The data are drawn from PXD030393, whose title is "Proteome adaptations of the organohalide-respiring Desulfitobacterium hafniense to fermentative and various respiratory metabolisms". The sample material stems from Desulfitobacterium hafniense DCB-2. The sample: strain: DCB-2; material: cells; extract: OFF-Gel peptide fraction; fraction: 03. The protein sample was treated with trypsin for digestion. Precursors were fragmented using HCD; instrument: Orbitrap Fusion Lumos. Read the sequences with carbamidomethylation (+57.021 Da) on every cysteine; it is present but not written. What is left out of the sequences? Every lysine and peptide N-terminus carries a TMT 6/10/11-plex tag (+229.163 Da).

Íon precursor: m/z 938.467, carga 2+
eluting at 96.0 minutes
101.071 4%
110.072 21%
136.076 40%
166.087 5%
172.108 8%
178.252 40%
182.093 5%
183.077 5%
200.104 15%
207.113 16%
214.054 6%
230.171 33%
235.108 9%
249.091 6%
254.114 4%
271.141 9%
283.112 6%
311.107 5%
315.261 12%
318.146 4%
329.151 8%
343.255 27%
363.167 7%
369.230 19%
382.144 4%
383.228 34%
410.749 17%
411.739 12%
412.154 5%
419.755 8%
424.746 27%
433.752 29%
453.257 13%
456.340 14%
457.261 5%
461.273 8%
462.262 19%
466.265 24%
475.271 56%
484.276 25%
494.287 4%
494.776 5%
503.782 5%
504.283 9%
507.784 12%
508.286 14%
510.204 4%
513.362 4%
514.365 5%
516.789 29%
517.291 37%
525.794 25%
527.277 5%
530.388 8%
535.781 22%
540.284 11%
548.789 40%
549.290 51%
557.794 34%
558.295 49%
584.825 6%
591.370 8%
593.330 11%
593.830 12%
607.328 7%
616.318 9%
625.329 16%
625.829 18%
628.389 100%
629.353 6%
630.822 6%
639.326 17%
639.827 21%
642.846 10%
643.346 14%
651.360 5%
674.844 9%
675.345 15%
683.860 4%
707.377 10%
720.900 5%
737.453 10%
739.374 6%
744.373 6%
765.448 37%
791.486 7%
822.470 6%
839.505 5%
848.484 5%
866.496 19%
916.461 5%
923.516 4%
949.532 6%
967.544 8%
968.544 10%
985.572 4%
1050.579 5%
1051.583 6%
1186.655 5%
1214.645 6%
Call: IIGDHTTM[+15.9949]YAQAYF
Probability: 99%
Calculated mass: 1874.9076 Da; Taxon: Desulfitobacterium hafniense; Peptide ends: one end was not made by the enzyme
Ion assignments:
  628.389 b4
  475.271 b7-H2O^2
  549.290 b8-H2O^2 iso1
  136.076 imm. Y
  548.789 b8-H2O^2
  765.448 b5
  557.794 b8^2
  230.171 tag ion
  343.255 b1
  484.276 b7^2
  639.827 b9^2 iso1
  110.072 imm. H
  866.496 b6
  639.326 b9^2
  675.345 b10^2 iso1
  456.340 b2
  315.261 a1
  737.453 a5
  968.544 b7 iso1
  674.844 b10^2
  271.141 int. AQA
  329.151 y2
  967.544 b7
  363.167 int. YAQ
  949.532 b7-H2O
  1051.583 b8-CH4SO iso1
  848.484 b6-H2O
  1050.579 b8-CH4SO
  166.087 y1
  412.154 int. TM[+15.9949]Y
  513.362 b3
  101.071 imm. Q
  382.144 int. M[+15.9949]YA
  510.204 int. M[+15.9949]YAQ